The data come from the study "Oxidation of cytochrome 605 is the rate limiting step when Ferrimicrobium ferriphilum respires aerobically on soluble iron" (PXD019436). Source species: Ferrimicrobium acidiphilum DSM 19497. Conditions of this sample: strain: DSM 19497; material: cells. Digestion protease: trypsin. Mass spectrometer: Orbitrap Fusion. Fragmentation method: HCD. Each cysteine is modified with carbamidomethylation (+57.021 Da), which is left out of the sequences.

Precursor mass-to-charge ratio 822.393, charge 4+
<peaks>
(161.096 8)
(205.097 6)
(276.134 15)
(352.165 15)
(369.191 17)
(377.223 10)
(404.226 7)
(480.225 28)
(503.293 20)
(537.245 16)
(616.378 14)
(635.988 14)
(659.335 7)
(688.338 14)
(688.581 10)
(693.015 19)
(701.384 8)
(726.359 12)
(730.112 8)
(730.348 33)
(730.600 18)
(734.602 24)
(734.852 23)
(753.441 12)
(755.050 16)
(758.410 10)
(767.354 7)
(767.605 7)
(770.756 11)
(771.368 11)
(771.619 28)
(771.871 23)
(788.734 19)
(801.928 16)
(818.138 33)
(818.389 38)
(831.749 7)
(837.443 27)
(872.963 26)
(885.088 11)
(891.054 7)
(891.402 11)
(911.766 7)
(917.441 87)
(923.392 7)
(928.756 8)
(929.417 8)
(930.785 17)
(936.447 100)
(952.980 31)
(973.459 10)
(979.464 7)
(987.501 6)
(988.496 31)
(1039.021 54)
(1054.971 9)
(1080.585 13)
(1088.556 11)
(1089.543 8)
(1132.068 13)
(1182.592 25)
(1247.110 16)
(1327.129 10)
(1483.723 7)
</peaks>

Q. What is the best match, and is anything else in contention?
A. FGFQGPCETSVTACAASNHAIANAAHLVATGR
Estimated confidence: 99%
Could also be: n/a

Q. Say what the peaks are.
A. y28^3 = 936.447, y27^3 = 917.441, y21^2 = 1039.021, precursor-NH3^4 M+1 = 818.389, precursor-NH3^4 = 818.138, y20^2 = 988.496, y19^2 = 952.980, y30^4 M+1 = 771.619, b4 = 480.225, y17^2 = 837.443, y18^2 = 872.963, y24^2 = 1182.592, y29^4 = 734.602, y29^4 M+1 = 734.852, y30^4 M+2 = 771.871, y5 = 503.293, y24^3 = 788.734, y21^3 = 693.015, b5 = 537.245, y23^3 = 755.050, y25^2 = 1247.110, y16^2 = 801.928, internal FQ = 276.134, b3 = 352.165, y6 = 616.378, y11 = 1080.585, y23^2 = 1132.068, y7 = 753.441, y22^2 = 1088.556, y30^4 = 771.368, y26^3 = 885.088, y15^2 = 758.410, y7^2 = 377.223, y26^2 = 1327.129, y14^2 = 701.384, b27^3 = 928.756, y4 = 404.226, b26^3 = 891.054, y25^3 = 831.749, y20^3 = 659.335, b2 = 205.097